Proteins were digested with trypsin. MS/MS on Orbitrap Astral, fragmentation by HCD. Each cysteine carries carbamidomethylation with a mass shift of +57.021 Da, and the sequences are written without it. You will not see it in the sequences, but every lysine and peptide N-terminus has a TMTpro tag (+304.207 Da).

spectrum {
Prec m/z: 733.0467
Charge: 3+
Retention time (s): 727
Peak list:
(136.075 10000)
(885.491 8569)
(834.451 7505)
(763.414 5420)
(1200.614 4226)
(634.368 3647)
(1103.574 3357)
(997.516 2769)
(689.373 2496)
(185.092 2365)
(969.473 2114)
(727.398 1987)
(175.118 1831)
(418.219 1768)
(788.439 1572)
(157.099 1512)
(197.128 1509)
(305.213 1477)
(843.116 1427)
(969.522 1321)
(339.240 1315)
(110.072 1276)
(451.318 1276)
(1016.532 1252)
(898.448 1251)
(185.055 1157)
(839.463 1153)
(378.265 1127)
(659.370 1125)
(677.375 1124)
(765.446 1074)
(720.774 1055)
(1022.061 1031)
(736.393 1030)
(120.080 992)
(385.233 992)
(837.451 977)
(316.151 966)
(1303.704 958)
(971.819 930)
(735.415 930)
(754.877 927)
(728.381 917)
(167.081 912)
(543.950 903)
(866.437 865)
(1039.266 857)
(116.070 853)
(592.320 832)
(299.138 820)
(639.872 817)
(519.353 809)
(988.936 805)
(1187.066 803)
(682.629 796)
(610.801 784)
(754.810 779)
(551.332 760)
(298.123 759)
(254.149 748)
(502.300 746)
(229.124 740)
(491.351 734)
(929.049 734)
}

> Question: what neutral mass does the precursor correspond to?
A neutral mass of 2196.118 Da follows from (m/z − 1.00728) × 3.

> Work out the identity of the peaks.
{"136.075": "imm Y", "885.491": "y8", "834.451": "b5", "763.414": "b4", "1200.614": "y11", "634.368": "b3", "1103.574": "y10", "997.516": "b6", "689.373": "y6", "185.092": "internal PS", "175.118": "y1", "418.219": "y3", "788.439": "y7", "197.128": "internal PV", "305.213": "cleaved tag", "969.522": "a6", "1016.532": "y9", "378.265": "a1", "735.415": "a4", "167.081": "internal PS-18", "254.149": "internal PVG", "491.351": "a2"}

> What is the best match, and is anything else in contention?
{"TIDEAYPSMPVGITGWR": "99%"}

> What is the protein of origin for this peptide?
Translation initiation factor IF-2, mitochondrial (MTIF2, P46199), residues 406 to 422.

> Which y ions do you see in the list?
y1, y3, y6, y7, y8, y9, y10 and y11.

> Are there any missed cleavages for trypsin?
No site was missed.